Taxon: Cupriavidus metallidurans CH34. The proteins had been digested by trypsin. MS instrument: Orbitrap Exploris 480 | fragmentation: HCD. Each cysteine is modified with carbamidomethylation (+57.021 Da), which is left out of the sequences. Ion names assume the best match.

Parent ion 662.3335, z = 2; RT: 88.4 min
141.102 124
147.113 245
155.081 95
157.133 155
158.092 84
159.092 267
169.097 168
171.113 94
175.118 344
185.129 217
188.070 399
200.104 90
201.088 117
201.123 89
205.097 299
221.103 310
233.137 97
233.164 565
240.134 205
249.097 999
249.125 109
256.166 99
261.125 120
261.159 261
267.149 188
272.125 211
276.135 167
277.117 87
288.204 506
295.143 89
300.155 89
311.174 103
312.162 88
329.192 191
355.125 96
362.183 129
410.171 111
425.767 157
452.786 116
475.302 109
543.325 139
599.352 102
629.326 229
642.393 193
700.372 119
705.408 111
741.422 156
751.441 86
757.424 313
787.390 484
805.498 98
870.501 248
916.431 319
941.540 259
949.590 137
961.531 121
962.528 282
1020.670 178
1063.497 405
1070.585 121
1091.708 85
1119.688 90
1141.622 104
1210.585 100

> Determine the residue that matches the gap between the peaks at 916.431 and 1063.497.
The difference is 147.066, which corresponds to phenylalanine (F), residue mass 147.068.

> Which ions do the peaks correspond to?
158.092 -> y1-NH3, 175.118 -> y1, 233.164 -> a2, 261.159 -> b2, 288.204 -> y2, 629.326 -> y5, 700.372 -> y6, 787.390 -> y7, 916.431 -> y8, 1063.497 -> y9, 1210.585 -> y10

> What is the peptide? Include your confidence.
* IFFESAPEDLR: 0.99

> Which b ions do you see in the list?
b2.

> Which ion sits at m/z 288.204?
At m/z 288.204: y2, corresponding to the last 2 residues (LR), charge 1+.

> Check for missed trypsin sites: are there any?
None.